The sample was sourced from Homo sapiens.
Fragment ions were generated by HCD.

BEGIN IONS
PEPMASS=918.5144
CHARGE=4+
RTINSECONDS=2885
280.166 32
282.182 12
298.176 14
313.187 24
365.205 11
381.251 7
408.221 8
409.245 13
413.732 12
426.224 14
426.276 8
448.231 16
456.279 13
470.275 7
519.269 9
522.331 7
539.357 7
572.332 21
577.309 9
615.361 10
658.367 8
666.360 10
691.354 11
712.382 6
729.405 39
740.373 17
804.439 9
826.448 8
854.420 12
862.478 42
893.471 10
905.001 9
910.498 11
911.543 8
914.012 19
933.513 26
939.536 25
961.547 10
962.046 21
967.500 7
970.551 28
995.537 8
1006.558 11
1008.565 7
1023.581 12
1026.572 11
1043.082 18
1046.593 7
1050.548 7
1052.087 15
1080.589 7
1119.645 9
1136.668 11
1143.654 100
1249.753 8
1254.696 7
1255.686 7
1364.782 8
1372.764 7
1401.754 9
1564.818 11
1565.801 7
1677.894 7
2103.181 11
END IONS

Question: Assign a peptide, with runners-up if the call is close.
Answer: QALLLNQELLLNPTHQIYPVTQPLAPVHNPISV
How sure: 99%

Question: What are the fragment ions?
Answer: 666.36: y6, 862.48: y8, 933.51: y9, 1046.59: y10, 1143.65: y11, 572.33: y11(2+), 1372.76: y13, 313.19: b3, 426.28: b4, 539.36: b5, 910.50: b8, 1023.58: b9, 1136.67: b10, 1249.75: b11, 914.01: b16(2+), 970.55: b17(2+), 2103.18: b18, 1052.09: b18(2+), 1254.70: y12-NH3, 409.25: b4-NH3, 522.33: b5-NH3, 893.47: b8-NH3, 1006.56: b9-NH3, 1119.65: b10-NH3, 905.00: b16-H2O(2+), 961.55: b17-H2O(2+), 962.05: b17-NH3(2+), 1043.08: b18-H2O(2+), 1255.69: b22-H2O(2+), 280.17: PVT-H2O internal, 282.18: PLA internal, 298.18: PVT internal, 381.25: LAPV internal, 448.23: PVHN internal, 577.31: PTHQI internal, 615.36: PLAPVH internal, 658.37: PVHNPI internal, 740.37: PTHQIY internal

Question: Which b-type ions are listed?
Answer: b3, b4, b5, b8, b9, b10, b11, b16, b17 and b18.

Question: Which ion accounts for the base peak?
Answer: The signal at m/z 1143.654 corresponds to y11, namely the last 11 residues (PLAPVHNPISV), charge 1+.